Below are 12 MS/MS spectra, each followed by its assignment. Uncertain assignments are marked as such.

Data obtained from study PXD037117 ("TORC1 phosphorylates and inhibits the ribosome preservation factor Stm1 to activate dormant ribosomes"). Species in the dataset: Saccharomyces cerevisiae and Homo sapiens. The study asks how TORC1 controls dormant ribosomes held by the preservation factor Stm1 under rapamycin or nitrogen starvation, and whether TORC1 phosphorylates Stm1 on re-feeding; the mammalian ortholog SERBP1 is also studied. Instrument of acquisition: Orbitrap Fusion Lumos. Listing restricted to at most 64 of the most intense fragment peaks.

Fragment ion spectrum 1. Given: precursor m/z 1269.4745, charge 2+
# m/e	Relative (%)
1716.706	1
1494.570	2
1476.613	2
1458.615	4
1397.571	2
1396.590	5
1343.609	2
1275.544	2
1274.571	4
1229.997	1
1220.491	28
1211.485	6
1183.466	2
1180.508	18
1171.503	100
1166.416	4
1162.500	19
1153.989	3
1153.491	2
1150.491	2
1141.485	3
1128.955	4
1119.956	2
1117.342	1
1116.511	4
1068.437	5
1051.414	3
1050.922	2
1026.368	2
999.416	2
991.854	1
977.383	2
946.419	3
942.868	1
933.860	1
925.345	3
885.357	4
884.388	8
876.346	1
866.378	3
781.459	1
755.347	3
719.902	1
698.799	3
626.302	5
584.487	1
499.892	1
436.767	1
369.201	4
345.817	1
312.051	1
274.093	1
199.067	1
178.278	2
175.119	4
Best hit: LKFS[+79.9663]DEEDGRDS[+79.9663]DEEGAEGHR, 0.99
Theoretical neutral mass: 2536.9381 Da | Bond coverage: 9 of 20 | Observed mass: 2536.934 Da
Matched peaks: y1 at 175.119 | y3 at 369.201 | y6 at 626.302 | y7 at 755.347 | y8 at 884.388 | y9 at 999.416 | y10 at 1166.416 | y13 at 1494.570 | y17^2+ at 991.854 | y8-H2O at 866.378 | y10-H3PO4 at 1068.437 | y11-H3PO4 at 1183.466 | y13-H3PO4 at 1396.590 | y13-H3PO4^2+ at 698.799 | y16-H3PO4^2+ at 885.357 | y16-H2O^2+ at 925.345 | y17-H3PO4^2+ at 942.868 | b8-H3PO4 at 946.419 | b11-H3PO4 at 1274.571 | prec-H3PO4^2+ at 1220.491 | y13-H3PO4 isotope at 1397.571

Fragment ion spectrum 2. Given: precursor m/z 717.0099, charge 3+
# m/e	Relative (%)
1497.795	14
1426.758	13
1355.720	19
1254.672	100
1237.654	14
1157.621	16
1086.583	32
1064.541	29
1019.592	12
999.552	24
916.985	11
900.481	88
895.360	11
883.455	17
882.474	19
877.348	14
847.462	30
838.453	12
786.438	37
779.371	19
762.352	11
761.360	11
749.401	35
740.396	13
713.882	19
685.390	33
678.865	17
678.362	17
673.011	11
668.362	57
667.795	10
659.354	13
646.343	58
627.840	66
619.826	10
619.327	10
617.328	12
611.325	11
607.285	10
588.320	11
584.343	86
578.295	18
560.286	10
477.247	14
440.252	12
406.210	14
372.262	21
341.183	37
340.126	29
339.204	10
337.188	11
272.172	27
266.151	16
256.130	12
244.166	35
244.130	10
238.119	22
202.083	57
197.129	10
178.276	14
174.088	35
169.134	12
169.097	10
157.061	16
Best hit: NSSS[+79.9663]PVAATPASVNTTPDKPK, 0.80; or NSS[+79.9663]SPVAATPASVNTTPDKPK, 0.15
Too few site-determining ions to place the modification firmly.
Observed mass: 2148.008 Da
Matched peaks, taking the likeliest candidate: y2 at 244.166 | y3 at 372.262 | y5 at 584.343 | y6 at 685.390 | y7 at 786.438 | y8 at 900.481 | y9 at 999.552 | y10 at 1086.583 | y11 at 1157.621 | y12 at 1254.672 | y12^2+ at 627.840 | y13 at 1355.720 | y13^2+ at 678.362 | y14 at 1426.758 | y14^2+ at 713.882 | y15 at 1497.795 | y15^2+ at 749.401 | y17^2+ at 847.462 | b2 at 202.083 | b9 at 895.360 | y6-NH3 at 668.362 | y8-H2O at 882.474 | y8-NH3 at 883.455 | y12-NH3 at 1237.654 | y12-NH3^2+ at 619.327 | y15-H2O^2+ at 740.396 | y17-H2O^2+ at 838.453 | b9-H2O at 877.348 | a2 at 174.088 | internal PA at 169.097 | internal PV-CO at 169.134 | internal PV at 197.129 | internal PAS-H2O at 238.119 | internal DK at 244.130 | internal PAS at 256.130 | internal PVAA at 339.204 | internal PDK at 341.183 | internal PVAAT at 440.252 | y12-NH3^2+ isotope at 619.826 | y13^2+ isotope at 678.865

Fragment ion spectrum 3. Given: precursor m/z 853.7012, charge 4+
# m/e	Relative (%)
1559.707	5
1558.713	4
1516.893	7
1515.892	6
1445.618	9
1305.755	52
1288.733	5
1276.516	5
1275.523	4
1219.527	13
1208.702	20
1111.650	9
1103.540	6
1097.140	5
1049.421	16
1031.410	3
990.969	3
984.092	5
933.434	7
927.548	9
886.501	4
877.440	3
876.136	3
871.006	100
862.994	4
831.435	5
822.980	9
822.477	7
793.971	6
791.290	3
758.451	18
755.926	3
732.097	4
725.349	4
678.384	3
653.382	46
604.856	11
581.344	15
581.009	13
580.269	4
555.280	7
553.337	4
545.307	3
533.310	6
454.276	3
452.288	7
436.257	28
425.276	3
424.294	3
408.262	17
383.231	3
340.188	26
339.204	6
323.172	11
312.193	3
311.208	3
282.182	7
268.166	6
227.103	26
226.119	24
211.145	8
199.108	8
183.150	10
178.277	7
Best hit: no reliable match
Observed mass: 3410.776 Da

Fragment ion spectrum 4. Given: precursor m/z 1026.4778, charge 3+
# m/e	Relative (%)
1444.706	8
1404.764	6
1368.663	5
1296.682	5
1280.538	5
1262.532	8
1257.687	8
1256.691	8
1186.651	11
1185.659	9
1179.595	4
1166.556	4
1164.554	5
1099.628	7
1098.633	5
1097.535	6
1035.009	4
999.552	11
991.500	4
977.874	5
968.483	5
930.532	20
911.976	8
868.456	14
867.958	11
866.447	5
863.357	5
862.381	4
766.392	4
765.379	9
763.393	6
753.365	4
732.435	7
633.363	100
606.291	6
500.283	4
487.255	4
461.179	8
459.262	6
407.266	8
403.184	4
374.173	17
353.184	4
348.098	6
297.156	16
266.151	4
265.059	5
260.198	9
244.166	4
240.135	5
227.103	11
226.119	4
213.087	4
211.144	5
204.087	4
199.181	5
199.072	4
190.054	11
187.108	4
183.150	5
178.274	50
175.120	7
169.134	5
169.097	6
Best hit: VSESPS[+79.9663]PVTTNTPAQFASVS[+79.9663]PTVPEFLK, 0.80; or VSES[+79.9663]PSPVTTNTPAQFASVS[+79.9663]PTVPEFLK, 0.10
Too few site-determining ions to place the modification firmly.
Observed mass: 3076.412 Da
Matched peaks, taking the likeliest candidate: y2 at 260.198 | y3 at 407.266 | y5 at 633.363 | y6 at 732.435 | y8 at 930.532 | y9 at 1097.535 | b2 at 187.108 | b4 at 403.184 | b8 at 863.357 | b12 at 1280.538 | y9-H3PO4 at 999.552 | y9-H3PO4^2+ at 500.283 | y10-H3PO4 at 1098.633 | y11-H3PO4 at 1185.659 | y12-H3PO4 at 1256.691 | b2-H2O at 169.097 | b8-H3PO4 at 765.379 | b12-H2O at 1262.532 | internal PE at 227.103 | internal PS[+79.9663] at 265.059 | internal PAQ at 297.156 | internal PEF at 374.173 | internal PS[+79.9663]PV at 461.179 | internal PEFL at 487.255 | b8-H3PO4 isotope at 766.392 | y10-H3PO4 isotope at 1099.628 | y11-H3PO4 isotope at 1186.651 | y12-H3PO4 isotope at 1257.687

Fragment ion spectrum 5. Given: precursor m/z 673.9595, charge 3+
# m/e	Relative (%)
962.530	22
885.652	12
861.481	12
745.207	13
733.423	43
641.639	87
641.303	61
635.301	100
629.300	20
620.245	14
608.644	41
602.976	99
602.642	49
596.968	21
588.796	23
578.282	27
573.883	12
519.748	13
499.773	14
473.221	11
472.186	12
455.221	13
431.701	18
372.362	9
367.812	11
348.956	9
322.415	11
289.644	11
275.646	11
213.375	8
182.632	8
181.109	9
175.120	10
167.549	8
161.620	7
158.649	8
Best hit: no peptide assigned
Observed mass: 2018.857 Da

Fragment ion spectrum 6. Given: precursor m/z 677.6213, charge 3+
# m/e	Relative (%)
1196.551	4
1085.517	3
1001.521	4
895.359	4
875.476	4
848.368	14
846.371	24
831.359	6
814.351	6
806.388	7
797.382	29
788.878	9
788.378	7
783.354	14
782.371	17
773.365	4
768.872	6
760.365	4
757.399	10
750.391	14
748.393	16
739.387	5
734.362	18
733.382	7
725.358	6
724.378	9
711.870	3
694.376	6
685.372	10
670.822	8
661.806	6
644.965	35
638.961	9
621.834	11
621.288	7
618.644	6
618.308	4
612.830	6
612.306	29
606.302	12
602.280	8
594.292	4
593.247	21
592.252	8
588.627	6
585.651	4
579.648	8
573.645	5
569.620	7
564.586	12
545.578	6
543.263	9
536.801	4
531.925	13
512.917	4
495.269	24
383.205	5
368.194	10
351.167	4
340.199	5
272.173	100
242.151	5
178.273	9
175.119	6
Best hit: not identified
Observed mass: 2029.842 Da

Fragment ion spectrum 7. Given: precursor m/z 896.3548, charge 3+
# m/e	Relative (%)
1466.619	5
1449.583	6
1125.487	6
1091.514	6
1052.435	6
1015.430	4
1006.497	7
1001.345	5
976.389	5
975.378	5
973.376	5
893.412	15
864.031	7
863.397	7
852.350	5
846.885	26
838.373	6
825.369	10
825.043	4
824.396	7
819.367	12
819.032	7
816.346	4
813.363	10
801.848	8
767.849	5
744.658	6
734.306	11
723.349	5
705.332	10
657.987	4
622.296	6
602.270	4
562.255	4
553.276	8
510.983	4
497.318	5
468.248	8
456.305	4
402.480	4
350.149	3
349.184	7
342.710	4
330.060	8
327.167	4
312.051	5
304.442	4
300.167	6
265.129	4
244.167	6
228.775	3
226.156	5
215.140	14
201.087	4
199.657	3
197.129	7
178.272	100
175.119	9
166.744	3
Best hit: unidentified
Observed mass: 2686.043 Da

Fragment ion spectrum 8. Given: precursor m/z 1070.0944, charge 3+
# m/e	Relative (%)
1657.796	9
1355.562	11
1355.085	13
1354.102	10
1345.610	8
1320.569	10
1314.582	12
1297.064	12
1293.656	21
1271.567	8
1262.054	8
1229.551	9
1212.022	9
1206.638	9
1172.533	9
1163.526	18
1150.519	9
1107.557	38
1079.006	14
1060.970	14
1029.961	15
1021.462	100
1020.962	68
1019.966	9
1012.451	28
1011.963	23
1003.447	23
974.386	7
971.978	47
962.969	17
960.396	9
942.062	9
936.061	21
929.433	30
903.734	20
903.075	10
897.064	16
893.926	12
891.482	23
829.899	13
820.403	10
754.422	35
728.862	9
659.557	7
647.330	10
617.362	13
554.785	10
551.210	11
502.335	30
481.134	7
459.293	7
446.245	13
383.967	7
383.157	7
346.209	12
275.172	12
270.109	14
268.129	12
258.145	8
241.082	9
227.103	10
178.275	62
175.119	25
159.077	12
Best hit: GTEPS[+79.9663]TDGETS[+79.9663]EAESNYSVSEHHDTILR, 0.35; or GTEPST[+79.9663]DGETS[+79.9663]EAESNYSVSEHHDTILR, 0.20; or GTEPS[+79.9663]TDGET[+79.9663]SEAESNYSVSEHHDTILR, 0.20; or GTEPST[+79.9663]DGET[+79.9663]SEAESNYSVSEHHDTILR, 0.10; or something unlisted, 0.15
Too few site-determining ions to place the modification firmly.
Observed mass: 3207.261 Da
Matched peaks, taking the likeliest candidate: y1 at 175.119 | y4 at 502.335 | y5 at 617.362 | y6 at 754.422 | y7 at 891.482 | y7^2+ at 446.245 | y9 at 1107.557 | y11 at 1293.656 | y11^2+ at 647.330 | y12^2+ at 728.862 | y14 at 1657.796 | y15^2+ at 893.926 | y16^2+ at 929.433 | y25^3+ at 974.386 | b2 at 159.077 | y14-H2O^2+ at 820.403 | y19-H3PO4^2+ at 1079.006 | y21-H2O^2+ at 1212.022 | y22-H3PO4^2+ at 1229.551 | b3-H2O at 270.109 | internal PS[+79.9663]TD at 481.134

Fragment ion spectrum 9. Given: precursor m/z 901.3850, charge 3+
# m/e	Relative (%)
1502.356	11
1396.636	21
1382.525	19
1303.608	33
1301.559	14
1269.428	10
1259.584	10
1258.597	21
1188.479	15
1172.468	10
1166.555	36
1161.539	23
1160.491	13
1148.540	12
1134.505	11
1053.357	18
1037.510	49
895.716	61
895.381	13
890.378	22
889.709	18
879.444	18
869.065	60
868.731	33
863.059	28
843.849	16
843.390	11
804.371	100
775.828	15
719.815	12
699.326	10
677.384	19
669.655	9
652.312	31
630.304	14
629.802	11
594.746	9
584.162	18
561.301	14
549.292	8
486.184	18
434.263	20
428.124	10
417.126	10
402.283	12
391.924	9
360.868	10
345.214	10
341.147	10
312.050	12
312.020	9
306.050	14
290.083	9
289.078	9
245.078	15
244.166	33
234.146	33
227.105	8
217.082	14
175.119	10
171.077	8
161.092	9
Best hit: unidentified
Observed mass: 2701.133 Da

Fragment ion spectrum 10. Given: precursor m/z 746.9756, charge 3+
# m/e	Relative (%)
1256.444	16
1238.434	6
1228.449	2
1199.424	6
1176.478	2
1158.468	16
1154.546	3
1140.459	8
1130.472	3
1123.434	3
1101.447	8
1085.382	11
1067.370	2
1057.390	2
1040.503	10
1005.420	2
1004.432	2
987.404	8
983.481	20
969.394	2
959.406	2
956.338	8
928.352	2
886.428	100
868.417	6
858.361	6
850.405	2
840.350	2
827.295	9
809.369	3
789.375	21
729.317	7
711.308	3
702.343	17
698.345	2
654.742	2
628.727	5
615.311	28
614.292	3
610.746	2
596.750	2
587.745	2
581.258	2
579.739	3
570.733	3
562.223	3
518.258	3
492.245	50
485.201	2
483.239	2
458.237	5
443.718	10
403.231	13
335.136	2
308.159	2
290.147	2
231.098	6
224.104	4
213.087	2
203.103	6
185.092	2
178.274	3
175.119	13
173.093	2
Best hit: TEARS[+79.9663]SDEENGPPSSPDLDR, 0.55; or TEARSS[+79.9663]DEENGPPSSPDLDR, 0.40
Too few site-determining ions to place the modification firmly.
Observed mass: 2237.905 Da
Matched peaks, taking the likeliest candidate: y1 at 175.119 | y2 at 290.147 | y3 at 403.231 | y4 at 518.258 | y5 at 615.311 | y5^2+ at 308.159 | y6 at 702.343 | y7 at 789.375 | y8 at 886.428 | y8^2+ at 443.718 | y9 at 983.481 | y9^2+ at 492.245 | y10 at 1040.503 | y11 at 1154.546 | y17^2+ at 969.394 | b2 at 231.098 | b4 at 458.237 | b7 at 827.295 | b8 at 956.338 | b9 at 1085.382 | b10 at 1199.424 | b11 at 1256.444 | b11^2+ at 628.727 | y8-H2O at 868.417 | y9-H2O^2+ at 483.239 | b2-H2O at 213.087 | b6-H3PO4 at 614.292 | b7-H3PO4 at 729.317 | b8-H3PO4 at 858.361 | b9-H3PO4 at 987.404 | b9-H2O at 1067.370 | b10-H3PO4 at 1101.447 | b11-H3PO4 at 1158.468 | b11-H2O at 1238.434 | b11-H3PO4^2+ at 579.739 | a2 at 203.103 | a8 at 928.352 | a9 at 1057.390 | a11 at 1228.449 | internal PS at 185.092 | internal PPSSPD at 581.258

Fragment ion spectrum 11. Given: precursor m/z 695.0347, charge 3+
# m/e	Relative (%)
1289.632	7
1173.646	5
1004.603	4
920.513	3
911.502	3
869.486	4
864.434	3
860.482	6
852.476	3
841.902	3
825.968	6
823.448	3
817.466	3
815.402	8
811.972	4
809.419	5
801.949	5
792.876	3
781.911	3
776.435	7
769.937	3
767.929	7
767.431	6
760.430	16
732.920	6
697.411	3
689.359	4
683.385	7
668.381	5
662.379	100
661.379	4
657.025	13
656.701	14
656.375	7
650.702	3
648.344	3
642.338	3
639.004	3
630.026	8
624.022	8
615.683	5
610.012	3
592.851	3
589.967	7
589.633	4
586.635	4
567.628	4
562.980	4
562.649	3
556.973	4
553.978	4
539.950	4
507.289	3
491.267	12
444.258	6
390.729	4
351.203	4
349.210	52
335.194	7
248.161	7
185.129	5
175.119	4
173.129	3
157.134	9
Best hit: no confident match
Observed mass: 2082.082 Da

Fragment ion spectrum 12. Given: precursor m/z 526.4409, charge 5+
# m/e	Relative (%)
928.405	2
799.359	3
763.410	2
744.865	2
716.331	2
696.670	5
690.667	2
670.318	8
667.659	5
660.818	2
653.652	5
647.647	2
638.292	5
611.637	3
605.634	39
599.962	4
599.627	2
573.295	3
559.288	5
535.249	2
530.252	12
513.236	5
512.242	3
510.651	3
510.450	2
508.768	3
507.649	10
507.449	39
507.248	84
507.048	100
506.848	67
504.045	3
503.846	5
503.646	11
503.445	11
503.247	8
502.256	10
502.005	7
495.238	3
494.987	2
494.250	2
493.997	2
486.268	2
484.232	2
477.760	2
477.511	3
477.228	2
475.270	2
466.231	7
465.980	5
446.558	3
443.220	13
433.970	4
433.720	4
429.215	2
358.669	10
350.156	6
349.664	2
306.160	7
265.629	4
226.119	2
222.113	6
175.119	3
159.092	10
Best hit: RTLDS[+79.9663]DEERPRPAPPDWSHMR, 0.90; or RT[+79.9663]LDSDEERPRPAPPDWSHMR, 0.05
Too few site-determining ions to place the modification firmly.
Theoretical neutral mass: 2627.1700 Da | Bond coverage: 8 of 20 | Observed mass: 2627.168 Da
Matched peaks, taking the likeliest candidate: y1 at 175.119 | y2 at 306.160 | y3 at 443.220 | y3^2+ at 222.113 | y4 at 530.252 | y4^2+ at 265.629 | y5 at 716.331 | y5^2+ at 358.669 | y7 at 928.405 | y8^2+ at 513.236 | b4 at 486.268 | b13^3+ at 535.249 | b16^3+ at 638.292 | y4-H2O at 512.242 | y5-H2O^2+ at 349.664 | y5-NH3^2+ at 350.156 | b6-H3PO4 at 670.318 | b7-H3PO4 at 799.359 | prec-H3PO4^5+ at 506.848 | imm. W at 159.092 | prec-H3PO4^5+ isotope at 507.048 | prec-H3PO4^5+ 2nd isotope at 507.248 | prec-H3PO4^5+ 3rd isotope at 507.449